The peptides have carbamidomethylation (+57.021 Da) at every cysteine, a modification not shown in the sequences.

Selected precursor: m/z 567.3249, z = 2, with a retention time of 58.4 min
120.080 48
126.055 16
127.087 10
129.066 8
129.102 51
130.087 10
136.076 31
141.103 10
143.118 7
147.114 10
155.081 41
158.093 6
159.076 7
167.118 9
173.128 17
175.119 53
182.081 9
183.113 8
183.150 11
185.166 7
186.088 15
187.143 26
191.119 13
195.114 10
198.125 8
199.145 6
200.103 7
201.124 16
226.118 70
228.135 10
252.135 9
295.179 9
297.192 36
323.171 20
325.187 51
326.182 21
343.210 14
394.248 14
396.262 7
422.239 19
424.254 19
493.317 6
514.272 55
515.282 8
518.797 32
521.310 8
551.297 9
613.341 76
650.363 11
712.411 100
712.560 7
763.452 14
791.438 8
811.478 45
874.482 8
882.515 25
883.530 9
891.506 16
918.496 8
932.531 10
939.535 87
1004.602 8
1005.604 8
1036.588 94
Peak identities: 175.119 [y1], 343.210 [y3], 514.272 [y5], 613.341 [y6], 712.411 [y7], 811.478 [y8], 882.515 [y9], 939.535 [y10], 1036.588 [y11], 518.797 [y11^2], 195.114 [b2], 252.135 [b3], 323.171 [b4], 422.239 [b5], 521.310 [b6], 791.438 [b9], 158.093 [y1-NH3], 326.182 [y3-NH3], 167.118 [a2], 394.248 [a5], 127.087 [internal PG-CO], 129.066 [internal GA], 155.081 [internal PG], 199.145 [internal VV], 226.118 [internal PGA], 228.135 [internal GAV], 325.187 [internal PGAV], 424.254 [internal PGAVV]
Sequence: PPGAVVVGNPAR
Confidence: 99%
Modified residues: none; Chemical formula: C50H84N16O14; Precursor mass error: -0.0 ppm; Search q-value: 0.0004; Taxon: Cupriavidus metallidurans; Precursor neutral mass: 1132.635 Da; Cleavage: one end was not made by the enzyme; Order taken from the database: G8-N9, P10-A11

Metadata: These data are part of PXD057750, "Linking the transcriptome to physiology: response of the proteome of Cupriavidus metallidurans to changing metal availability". Sample species: Cupriavidus metallidurans CH34. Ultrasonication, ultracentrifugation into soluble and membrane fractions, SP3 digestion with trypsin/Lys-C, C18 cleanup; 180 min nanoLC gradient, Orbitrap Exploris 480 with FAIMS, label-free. Conditions of this sample: medium: Tris-buffered mineral salt medium with sodium gluconate. Enzymatic digestion was performed using trypsin. The spectra come from Orbitrap Exploris 480, and fragmentation was by HCD.